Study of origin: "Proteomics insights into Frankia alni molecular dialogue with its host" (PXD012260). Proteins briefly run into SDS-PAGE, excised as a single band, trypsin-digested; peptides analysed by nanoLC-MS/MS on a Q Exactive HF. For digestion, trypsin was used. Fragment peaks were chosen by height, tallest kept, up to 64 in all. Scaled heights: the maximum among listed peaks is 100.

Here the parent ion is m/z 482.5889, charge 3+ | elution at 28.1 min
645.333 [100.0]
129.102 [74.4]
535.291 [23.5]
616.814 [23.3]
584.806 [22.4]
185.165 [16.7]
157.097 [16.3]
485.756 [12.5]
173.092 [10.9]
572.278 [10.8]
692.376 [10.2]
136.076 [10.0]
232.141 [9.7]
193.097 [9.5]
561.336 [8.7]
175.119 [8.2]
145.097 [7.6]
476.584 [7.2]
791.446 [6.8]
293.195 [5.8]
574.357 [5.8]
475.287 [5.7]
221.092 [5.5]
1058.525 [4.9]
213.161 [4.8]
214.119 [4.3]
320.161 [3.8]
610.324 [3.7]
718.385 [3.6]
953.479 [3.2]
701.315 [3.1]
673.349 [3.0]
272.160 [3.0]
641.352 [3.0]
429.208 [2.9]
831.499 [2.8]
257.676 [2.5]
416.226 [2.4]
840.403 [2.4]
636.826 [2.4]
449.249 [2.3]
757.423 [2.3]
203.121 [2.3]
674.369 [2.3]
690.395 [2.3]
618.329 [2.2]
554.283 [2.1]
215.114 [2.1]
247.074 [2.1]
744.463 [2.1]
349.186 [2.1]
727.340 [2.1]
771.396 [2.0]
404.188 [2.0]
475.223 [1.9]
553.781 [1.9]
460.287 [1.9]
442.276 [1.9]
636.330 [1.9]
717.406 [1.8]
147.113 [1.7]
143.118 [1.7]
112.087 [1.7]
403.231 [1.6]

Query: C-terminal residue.
G (glycine).

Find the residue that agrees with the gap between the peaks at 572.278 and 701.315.
The peaks are 129.037 apart, matching glutamate (E) with residue mass 129.043.

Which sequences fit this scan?
GVGYVLREPAGDRG (confidence 0.99)

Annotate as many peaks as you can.
112.09 (immonium R-NH3) | 129.10 (a2) | 136.08 (immonium Y) | 157.10 (b2) | 185.17 (int VL-CO) | 193.10 (int GY-CO) | 213.16 (int VL) | 214.12 (b3) | 215.11 (y2-NH3) | 221.09 (int GY) | 232.14 (y2) | 320.16 (int VGY) | 404.19 (y4) | 475.22 (y5) | 476.58 (precursor-H2O³⁺) | 485.76 (y9²⁺) | 535.29 (y10²⁺) | 572.28 (y6) | 636.33 (y12-H2O²⁺) | 636.83 (y12-NH3²⁺) | 645.33 (y12²⁺) | 701.32 (y7) | 840.40 (y8-NH3) | 953.48 (y9-NH3)

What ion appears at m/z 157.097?
The signal at m/z 157.097 is annotated b2: the first 2 residues (GV), charge 1+.

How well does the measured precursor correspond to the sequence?
m/z (calc) = 482.5880; error = +1.8 ppm.

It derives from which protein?
Transcriptional regulatory protein (FRAAL1850, Q0RPN0), residues 237 to 250.